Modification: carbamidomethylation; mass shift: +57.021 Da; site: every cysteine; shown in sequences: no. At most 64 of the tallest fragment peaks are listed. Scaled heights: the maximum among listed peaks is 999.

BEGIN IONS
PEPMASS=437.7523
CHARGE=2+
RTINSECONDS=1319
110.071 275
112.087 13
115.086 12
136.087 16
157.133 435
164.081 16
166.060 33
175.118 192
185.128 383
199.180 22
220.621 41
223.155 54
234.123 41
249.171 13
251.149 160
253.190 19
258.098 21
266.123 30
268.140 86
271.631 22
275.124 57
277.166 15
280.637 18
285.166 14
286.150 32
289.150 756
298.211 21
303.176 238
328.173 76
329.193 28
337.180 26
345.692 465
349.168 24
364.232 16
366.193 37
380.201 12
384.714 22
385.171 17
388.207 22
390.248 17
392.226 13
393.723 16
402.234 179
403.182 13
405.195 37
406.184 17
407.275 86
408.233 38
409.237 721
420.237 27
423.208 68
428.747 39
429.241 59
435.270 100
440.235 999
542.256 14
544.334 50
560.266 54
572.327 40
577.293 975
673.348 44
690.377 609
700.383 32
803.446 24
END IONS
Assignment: ALLHHQR, moderate; ALIHHQR, very low
What each peak is for the leading candidate:
- 110.071: H immonium
- 112.087: R-NH3 immonium
- 157.133: a_2
- 175.118: y_1
- 185.128: b_2
- 223.155: internal LH-CO
- 251.149: internal LH
- 266.123: internal HQ
- 275.124: internal HH
- 280.637: y_4-NH3²⁺
- 285.166: y_2-H2O
- 286.150: y_2-NH3
- 289.150: y_4²⁺
- 298.211: b_3
- 303.176: y_2
- 337.180: y_5-NH3²⁺
- 345.692: y_5²⁺
- 364.232: internal LLH
- 388.207: internal LHH
- 393.723: y_6-NH3²⁺
- 402.234: y_6²⁺
- 403.182: internal HHQ
- 407.275: a_4
- 423.208: y_3-NH3
- 428.747: p-H2O²⁺
- 429.241: p-NH3²⁺
- 435.270: b_4
- 440.235: y_3
- 544.334: a_5
- 560.266: y_4-NH3
- 572.327: b_5
- 577.293: y_4
- 673.348: y_5-NH3
- 690.377: y_5
- 700.383: b_6

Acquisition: Sample organism: Homo sapiens. The proteins underwent trypsin digestion. For these spectra the fragmentation method was HCD.